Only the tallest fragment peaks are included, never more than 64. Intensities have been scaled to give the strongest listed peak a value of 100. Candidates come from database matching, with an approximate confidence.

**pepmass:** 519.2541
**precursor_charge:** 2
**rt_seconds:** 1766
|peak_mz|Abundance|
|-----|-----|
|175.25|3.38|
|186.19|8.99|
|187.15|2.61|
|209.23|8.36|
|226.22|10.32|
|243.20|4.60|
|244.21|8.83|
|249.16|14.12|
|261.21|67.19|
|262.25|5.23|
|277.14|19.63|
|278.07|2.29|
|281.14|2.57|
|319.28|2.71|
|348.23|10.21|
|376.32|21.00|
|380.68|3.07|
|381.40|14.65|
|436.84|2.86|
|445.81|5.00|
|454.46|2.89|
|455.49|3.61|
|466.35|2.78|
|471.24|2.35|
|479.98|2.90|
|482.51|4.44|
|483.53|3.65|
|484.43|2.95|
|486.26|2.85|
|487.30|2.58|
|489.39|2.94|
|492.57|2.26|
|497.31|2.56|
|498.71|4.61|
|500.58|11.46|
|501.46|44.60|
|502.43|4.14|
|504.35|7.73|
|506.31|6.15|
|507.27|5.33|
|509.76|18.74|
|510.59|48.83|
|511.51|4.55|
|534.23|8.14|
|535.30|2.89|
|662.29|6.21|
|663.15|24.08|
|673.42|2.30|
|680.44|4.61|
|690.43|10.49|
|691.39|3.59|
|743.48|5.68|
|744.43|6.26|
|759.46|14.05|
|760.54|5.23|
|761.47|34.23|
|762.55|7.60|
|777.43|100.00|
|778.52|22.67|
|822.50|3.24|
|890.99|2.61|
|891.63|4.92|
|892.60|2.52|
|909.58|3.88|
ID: FEAWKN[+0.9840]NK
Confidence in the match: 0.98
Modifications: deamidation on N6
Elemental formula: C48H68N12O14
Theoretical neutral mass: 1036.4978 Da
Error: -4.0 ppm
Share of listed intensity explained: 65%
Bonds covered: 6 of 7
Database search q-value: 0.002
Protein: Small ribosomal subunit protein bS16 (rpsP, Q9RQ15)
Residues: 103-110
Neutral mass: 1036.494 Da
Stretches of unproven order: N7-K8
Ion assignments: 243.20 y2-H2O; 244.21 y2-NH3; 249.16 a2; 261.21 y2; 277.14 b2; 348.23 b3; 376.32 y3; 381.40 y6++; 445.81 y7++; 504.35 y4; 506.31 a4; 510.59 precursor-H2O++; 534.23 b4; 535.30 b4 iso1; 673.42 y5-NH3; 690.43 y5; 691.39 y5 iso1; 743.48 y6-H2O; 744.43 y6-NH3; 759.46 b6-H2O; 761.47 y6; 762.55 y6 iso1; 777.43 b6; 778.52 b6 iso1

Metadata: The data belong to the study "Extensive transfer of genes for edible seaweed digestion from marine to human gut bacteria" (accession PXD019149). The sample was sourced from Bacteroides thetaiotaomicron. The sample: strain: 3731. enzyme=trypsin. The spectra come from LTQ Orbitrap Classic, and fragmentation was by CID. Fragment tolerance: 0.5 m/z.